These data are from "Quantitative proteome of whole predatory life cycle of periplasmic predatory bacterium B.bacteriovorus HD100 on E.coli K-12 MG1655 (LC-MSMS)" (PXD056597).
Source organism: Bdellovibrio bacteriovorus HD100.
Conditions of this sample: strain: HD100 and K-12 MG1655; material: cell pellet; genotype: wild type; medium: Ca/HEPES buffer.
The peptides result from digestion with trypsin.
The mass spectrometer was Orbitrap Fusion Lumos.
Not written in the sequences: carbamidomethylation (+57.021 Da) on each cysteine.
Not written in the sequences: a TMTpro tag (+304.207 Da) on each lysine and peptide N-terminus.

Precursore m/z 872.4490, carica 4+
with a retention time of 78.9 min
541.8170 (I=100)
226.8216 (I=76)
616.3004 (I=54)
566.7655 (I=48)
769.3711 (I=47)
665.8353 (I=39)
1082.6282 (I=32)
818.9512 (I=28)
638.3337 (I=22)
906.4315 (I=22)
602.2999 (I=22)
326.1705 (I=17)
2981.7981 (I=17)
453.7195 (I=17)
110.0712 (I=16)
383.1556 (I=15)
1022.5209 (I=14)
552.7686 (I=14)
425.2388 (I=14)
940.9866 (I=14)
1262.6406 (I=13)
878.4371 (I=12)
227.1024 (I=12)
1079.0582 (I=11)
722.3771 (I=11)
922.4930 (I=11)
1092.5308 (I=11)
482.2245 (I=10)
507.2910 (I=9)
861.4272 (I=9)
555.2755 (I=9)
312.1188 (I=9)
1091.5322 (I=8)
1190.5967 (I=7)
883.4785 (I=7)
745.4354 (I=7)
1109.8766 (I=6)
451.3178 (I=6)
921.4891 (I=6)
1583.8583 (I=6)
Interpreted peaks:
1082.6282 y6
541.8170 y6²⁺
818.9512 y12²⁺
883.4785 y13²⁺ +E
940.9866 y14²⁺ +D
1022.5209 y15²⁺ +Y
1079.0582 y16²⁺ +L
507.2910 b2 +AM
638.3337 b3 +M
769.3711 b4 +M
906.4315 b5 +H
453.7195 b5²⁺
566.7655 b7²⁺ +PE
616.3004 b8²⁺ +V
665.8353 b9²⁺ +V
722.3771 b10²⁺ +L
861.4272 b12²⁺ +YD
878.4371 a5
227.1024 int. PE
326.1705 int. PEV
425.2388 int. PEVV
555.2755 int. PTAGLD
110.0712 H immonium
Peptide matches: {"AMMMHPEVVLYDEPTAGLDPYNTKR": "99%"}
Molecular formula: C142[13C]14H246N34[15N]4O45S3
Monoisotopic mass: 3485.7642 Da
Matched intensity: 70%
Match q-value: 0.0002
Organism: Bdellovibrio bacteriovorus
Observed mass: 3485.767 Da
Residues whose order the peaks leave open: A1-M2, P6-E7, P14-D19, P20-R25